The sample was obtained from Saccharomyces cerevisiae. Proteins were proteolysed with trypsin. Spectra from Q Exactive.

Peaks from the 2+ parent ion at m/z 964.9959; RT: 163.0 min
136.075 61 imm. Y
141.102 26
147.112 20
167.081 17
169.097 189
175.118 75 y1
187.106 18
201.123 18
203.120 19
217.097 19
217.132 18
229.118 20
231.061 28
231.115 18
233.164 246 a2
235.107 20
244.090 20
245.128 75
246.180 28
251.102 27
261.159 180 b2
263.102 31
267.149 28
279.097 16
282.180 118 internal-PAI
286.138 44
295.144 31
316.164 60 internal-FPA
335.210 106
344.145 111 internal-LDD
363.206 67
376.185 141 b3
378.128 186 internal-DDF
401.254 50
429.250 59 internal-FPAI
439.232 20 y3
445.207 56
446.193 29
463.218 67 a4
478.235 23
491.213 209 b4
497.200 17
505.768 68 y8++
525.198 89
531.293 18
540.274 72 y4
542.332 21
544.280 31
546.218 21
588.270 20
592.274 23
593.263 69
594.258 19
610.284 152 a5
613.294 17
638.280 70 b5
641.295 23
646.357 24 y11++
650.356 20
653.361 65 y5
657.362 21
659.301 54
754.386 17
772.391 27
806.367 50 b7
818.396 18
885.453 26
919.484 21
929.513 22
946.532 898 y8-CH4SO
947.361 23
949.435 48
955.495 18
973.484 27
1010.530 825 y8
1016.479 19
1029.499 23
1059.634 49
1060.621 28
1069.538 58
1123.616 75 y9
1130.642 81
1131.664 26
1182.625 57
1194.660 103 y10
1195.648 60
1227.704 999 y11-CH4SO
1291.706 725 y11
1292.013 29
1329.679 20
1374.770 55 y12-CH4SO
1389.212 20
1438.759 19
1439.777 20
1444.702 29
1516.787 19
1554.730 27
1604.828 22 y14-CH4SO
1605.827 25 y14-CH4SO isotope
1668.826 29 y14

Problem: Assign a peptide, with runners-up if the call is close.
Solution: FLDDFPAIPM[+15.9949]ILTYTR - very strong, 99%

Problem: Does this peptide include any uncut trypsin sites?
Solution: Zero missed sites.

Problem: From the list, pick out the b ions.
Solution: b2, b3, b4, b5 and b7.

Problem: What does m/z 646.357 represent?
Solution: Ion: y11++. m/z: 646.357. Corresponds to the last 11 residues (PAIPMILTYTR), charge 2+.